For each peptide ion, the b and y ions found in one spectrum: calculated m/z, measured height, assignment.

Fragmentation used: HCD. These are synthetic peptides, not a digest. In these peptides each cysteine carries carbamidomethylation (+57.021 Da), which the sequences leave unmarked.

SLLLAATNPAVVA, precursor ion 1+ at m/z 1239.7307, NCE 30
201.123|250 b2
314.207|999 b3
427.292|528 b4
456.282|956 y5
498.329|682 b5
569.366|488 b6
670.413|401 b7
671.372|161 y7
784.456|145 b8
881.509|165 b9
952.546|102 b10
1051.615|127 b11

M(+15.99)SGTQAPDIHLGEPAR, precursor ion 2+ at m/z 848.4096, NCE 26
175.119|30 y1
235.075|47 b2
343.209|287 y3
393.144|42 b4
521.202|60 b5
529.273|265 y5
552.793|42 y10^2
592.240|222 b6
642.357|145 y6
702.865|42 y13^2
731.376|168 y14^2
779.416|255 y7
804.319|52 b8
892.500|213 y8
1054.462|59 b10
1104.580|999 y10
1167.546|56 b11
1175.617|325 y11
1303.675|110 y12
1353.610|60 b13
1404.723|35 y13

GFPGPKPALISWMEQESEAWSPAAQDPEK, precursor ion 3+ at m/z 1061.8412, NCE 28
147.113|77 y1
205.097|23 b2
276.155|29 y2
373.208|554 y3
488.235|268 y4
533.308|24 b11^2
616.294|145 y5
626.348|36 b12^2
687.331|218 y6
691.868|19 b13^2
758.368|87 y7
820.419|45 b15^2
855.421|999 y8
865.493|68 b9
884.940|72 b16^2
928.456|25 b17^2
942.453|996 y9
978.577|203 b10
1028.496|31 b19^2
1065.609|172 b11
1128.532|537 y10
1165.052|19 b21^2
1199.569|300 y11
1251.688|122 b12
1328.612|75 y12
1382.729|93 b13
1415.644|183 y13
1511.771|71 b14
1544.686|50 y14
1639.830|27 b15

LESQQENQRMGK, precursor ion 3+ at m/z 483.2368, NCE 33
147.113|89 y1
204.134|109 y2
243.134|264 b2
330.166|22 b3
335.175|67 y3
367.192|27 y6^2
431.714|31 y7^2
491.276|113 y4
495.743|156 y8^2
559.772|89 y9^2
586.283|40 b5
603.288|999 y10^2
619.334|79 y5
667.810|398 y11^2
733.377|218 y6
862.420|261 y7
990.479|313 y8

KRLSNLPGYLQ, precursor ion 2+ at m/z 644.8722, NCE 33
147.076|999 y1
260.160|568 y2
285.203|30 b2
356.727|23 b6^2
398.287|13 b3
405.253|25 b7^2
423.224|23 y3
433.764|94 b8^2
480.245|8 y4
485.319|13 b4
515.296|427 b9^2
571.838|161 b10^2
577.298|330 y5
599.362|109 b5
690.382|18 y6
712.446|385 b6
809.499|31 b7
866.521|143 b8
1029.584|308 b9
1142.668|158 b10
1160.642|14 y10

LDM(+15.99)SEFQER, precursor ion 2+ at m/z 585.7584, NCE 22
175.119|100 y1
229.118|223 b2
304.162|155 y2
376.154|336 b3
432.220|207 y3
463.186|139 b4
471.703|999 y7^2
529.216|432 y8^2
579.289|584 y4
592.228|182 b5
708.331|263 y5
739.297|52 b6
795.363|667 y6
867.355|41 b7
942.399|300 y7
996.398|36 b8
1057.426|201 y8

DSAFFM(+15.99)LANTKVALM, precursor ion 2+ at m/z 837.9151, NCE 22
150.058|220 y1
263.142|895 y2
274.103|242 b3
334.180|174 y3
421.172|293 b4
433.248|158 y4
561.343|142 y5
568.240|209 b5
621.795|208 b11^2
627.833|140 y11^2
662.391|204 y6
671.329|588 b12^2
701.367|107 y12^2
706.848|990 b13^2
715.276|188 b6
763.390|999 b14^2
776.433|332 y7
828.360|358 b7
847.471|345 y8
899.397|224 b8
960.555|196 y9
1107.590|396 y10
1114.487|223 b10
1254.658|339 y11
1341.651|354 b12
1412.688|704 b13

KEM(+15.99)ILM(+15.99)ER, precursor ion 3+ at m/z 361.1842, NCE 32
175.119|999 y1
203.094|83 b3^2
258.145|104 b2
304.162|282 y2
405.180|312 b3
451.197|550 y3
518.264|277 b4
564.281|112 y4
631.348|24 b5

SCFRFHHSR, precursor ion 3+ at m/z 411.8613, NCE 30
175.119|183 y1
200.109|330 y3^2
248.070|100 b2
262.151|346 y2
268.638|68 y4^2
276.123|8 b4^2
342.172|25 y5^2
399.210|453 y3
418.187|38 b6^2
420.223|109 y6^2
486.716|13 b7^2
493.757|999 y7^2
530.232|9 b8^2
536.269|89 y4
551.240|113 b4
573.772|507 y8^2
683.337|81 y5
698.308|76 b5
835.367|153 b6